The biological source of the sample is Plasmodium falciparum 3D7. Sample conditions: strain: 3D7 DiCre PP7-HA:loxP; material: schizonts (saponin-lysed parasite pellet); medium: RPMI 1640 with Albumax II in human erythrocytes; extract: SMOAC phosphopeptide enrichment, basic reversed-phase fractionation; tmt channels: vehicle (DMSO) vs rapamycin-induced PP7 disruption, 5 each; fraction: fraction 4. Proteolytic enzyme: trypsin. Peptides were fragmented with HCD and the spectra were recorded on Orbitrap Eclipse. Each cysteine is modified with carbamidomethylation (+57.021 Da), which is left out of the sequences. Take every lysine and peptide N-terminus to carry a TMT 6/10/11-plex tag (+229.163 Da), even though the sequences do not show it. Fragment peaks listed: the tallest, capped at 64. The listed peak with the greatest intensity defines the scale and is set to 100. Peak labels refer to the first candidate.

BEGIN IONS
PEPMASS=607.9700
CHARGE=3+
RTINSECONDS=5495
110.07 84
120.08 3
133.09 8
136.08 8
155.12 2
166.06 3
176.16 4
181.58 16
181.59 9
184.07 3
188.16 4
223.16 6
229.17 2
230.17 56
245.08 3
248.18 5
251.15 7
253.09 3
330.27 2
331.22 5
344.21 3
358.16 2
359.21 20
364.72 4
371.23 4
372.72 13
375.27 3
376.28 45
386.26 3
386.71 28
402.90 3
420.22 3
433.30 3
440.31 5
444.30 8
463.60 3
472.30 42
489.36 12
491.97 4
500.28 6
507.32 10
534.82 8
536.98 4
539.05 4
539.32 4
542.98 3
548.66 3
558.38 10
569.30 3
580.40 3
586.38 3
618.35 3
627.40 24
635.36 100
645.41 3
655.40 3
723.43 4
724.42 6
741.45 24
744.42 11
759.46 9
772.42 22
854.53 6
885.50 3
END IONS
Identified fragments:
immonium H 110.07
immonium Y 136.08
HI-CO internal 223.16
intact tag 230.17
HI internal 251.15
a(1)+ 331.22
b(1)+ 359.21
y(1)+ 376.28
b(4)++ 386.71
y(5)-H3PO4++ 420.22
a(2)+ 444.30
b(2)+ 472.30
y(2)+ 489.36
b(6)++ 500.28
y(3)-H3PO4+ 558.38
b(3)+ 635.36
a(4)+ 744.42
b(4)+ 772.42
b(5)+ 885.50
Best candidate: ELYHINS(+79.97)S(+79.97)LK
Reliability: 0.99
Modified residues: phosphorylation on S7 and phosphorylation on S8; Chemical formula: C70[13C]8H128N16[15N]2O27P2; Monoisotopic mass: 1820.8881 Da; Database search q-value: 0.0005; Neutral mass: 1820.888 Da